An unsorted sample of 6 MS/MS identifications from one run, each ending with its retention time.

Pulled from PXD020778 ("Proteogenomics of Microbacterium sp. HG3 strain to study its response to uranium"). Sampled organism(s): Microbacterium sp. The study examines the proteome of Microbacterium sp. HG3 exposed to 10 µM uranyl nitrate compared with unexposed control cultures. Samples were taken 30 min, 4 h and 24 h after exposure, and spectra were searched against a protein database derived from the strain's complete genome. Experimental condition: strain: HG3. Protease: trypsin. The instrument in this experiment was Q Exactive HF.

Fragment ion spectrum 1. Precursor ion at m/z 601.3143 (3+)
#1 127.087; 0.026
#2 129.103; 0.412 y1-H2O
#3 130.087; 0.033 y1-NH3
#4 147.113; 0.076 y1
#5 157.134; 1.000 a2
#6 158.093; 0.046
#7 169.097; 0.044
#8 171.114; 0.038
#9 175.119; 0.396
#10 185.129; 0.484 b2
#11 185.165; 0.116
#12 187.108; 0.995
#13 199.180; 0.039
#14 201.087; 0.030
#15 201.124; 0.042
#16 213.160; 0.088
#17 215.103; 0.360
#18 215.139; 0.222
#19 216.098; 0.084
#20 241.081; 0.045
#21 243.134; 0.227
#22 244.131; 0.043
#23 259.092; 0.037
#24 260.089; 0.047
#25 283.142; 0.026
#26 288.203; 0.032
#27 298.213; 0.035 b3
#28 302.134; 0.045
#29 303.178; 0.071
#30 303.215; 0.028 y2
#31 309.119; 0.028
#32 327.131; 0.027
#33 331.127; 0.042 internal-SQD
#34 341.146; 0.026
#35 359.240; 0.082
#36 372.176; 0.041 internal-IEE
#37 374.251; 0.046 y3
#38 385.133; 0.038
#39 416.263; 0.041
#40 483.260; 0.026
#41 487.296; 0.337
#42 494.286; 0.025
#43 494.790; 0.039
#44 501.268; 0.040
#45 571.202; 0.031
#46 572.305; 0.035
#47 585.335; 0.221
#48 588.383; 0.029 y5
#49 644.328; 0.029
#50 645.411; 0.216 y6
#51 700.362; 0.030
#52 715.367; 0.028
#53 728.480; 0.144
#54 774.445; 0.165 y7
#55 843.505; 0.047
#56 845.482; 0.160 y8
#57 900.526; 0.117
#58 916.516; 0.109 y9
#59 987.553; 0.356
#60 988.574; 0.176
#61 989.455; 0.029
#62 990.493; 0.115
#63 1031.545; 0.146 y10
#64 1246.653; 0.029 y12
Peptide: AIIEESQDAAEGTLARK
How sure: high, 99%
Eluted at 39.2 min

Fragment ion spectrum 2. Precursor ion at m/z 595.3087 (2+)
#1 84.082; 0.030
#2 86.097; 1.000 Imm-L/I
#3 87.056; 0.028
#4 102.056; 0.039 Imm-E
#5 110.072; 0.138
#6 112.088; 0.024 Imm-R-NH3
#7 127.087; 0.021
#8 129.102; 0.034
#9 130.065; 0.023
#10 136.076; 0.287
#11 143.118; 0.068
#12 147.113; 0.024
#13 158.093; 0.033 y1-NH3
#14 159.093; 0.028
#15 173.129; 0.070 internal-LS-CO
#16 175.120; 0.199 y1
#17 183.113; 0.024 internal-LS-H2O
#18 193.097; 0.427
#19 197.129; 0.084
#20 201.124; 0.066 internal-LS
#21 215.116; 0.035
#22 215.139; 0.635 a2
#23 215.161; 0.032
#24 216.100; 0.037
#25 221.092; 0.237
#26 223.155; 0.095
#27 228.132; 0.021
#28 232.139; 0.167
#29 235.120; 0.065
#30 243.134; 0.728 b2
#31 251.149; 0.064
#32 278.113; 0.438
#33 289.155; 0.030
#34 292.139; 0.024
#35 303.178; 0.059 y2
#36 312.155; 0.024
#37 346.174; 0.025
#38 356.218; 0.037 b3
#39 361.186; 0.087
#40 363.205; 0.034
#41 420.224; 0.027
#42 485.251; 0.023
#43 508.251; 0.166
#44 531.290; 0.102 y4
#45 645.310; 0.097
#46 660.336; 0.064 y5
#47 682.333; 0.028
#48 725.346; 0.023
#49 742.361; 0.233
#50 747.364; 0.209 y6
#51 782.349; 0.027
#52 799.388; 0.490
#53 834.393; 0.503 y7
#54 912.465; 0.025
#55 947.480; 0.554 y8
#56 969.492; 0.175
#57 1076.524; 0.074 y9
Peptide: LELSSEEVQR
How sure: high, 99%
Probably co-isolated: GYGLGPHFEGR [z=2] - 221.092: b2, 232.139: y2, 278.113: b3, 361.186: y3, 508.251: y4, 645.310: y5, 682.333: b7, 742.361: y6, 799.388: y7, 912.465: y8, 969.492: y9
Eluted at 32.1 min

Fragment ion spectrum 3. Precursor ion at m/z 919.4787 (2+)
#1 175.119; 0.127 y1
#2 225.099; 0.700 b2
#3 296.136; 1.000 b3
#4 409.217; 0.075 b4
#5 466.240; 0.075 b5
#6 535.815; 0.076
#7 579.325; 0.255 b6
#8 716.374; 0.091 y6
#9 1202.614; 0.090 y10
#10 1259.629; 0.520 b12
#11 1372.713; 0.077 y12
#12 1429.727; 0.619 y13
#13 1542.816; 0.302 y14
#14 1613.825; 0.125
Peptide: SHAIGLGQMNLHGYLAR
How sure: high, 99%
Eluted at 52.5 min

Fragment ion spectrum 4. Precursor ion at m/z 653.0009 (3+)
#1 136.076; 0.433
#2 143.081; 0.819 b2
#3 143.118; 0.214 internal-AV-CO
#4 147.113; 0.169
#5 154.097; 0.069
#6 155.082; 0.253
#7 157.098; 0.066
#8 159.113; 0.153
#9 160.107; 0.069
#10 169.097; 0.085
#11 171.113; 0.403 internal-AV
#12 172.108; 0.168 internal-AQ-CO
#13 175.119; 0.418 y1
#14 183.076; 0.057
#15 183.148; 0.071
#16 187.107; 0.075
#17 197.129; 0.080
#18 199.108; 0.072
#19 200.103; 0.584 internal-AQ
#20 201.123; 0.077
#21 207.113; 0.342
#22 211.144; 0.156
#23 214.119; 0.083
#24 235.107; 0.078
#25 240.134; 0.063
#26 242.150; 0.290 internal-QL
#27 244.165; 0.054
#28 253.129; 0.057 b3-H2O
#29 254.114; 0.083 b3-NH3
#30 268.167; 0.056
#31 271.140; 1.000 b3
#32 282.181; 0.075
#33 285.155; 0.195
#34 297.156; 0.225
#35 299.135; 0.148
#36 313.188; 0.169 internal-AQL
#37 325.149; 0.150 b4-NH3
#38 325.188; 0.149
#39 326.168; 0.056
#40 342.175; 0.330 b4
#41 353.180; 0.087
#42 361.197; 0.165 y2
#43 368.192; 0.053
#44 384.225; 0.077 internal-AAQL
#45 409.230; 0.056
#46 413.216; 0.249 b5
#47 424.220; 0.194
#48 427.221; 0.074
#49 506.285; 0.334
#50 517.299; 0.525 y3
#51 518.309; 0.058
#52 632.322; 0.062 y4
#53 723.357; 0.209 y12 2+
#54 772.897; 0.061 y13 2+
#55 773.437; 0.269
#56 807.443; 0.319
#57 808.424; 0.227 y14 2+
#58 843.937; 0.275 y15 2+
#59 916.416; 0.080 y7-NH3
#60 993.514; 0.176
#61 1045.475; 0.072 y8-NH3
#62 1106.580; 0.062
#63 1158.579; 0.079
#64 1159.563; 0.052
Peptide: AAQAAVAAQLETAEDRWR
How sure: high, 99%
Eluted at 62.7 min

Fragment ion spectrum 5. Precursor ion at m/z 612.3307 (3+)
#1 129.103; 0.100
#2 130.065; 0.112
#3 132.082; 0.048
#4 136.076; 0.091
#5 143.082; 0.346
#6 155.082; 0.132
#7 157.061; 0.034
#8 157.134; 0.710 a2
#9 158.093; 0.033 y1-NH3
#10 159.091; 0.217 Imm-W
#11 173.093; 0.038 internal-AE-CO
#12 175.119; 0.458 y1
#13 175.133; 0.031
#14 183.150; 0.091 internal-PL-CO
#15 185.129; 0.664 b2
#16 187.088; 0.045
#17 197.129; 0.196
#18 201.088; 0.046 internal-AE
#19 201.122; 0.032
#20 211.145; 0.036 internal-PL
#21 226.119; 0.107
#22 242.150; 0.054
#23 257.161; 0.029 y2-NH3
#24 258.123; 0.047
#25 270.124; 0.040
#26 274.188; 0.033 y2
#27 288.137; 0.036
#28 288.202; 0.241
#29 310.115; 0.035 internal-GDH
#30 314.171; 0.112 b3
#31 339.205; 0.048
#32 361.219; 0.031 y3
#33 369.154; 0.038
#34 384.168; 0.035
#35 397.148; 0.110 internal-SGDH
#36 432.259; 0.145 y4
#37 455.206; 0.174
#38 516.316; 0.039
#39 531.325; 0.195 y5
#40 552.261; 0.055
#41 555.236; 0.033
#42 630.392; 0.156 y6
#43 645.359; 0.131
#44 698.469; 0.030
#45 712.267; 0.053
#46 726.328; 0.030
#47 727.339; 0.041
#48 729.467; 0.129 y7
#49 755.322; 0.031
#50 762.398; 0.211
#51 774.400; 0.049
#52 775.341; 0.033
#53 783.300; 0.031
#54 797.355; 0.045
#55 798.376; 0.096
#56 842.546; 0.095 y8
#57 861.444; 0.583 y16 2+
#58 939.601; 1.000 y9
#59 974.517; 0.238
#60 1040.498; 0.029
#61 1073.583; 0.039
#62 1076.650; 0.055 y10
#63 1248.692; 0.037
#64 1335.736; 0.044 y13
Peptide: IAEWSGDHPLVVVASVR
How sure: high, 99%
Eluted at 66.3 min

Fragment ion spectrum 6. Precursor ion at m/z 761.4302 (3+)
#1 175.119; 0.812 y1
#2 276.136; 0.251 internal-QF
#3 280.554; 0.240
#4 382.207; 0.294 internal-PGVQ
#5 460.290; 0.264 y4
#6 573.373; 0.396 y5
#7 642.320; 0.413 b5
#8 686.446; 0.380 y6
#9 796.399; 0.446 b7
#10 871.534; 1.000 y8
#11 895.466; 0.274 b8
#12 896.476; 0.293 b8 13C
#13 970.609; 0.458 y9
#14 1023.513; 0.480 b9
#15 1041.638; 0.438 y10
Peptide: RLQDEPGVQFAAVNAIITLAR
How sure: fairly high, 90%
Eluted at 103.8 min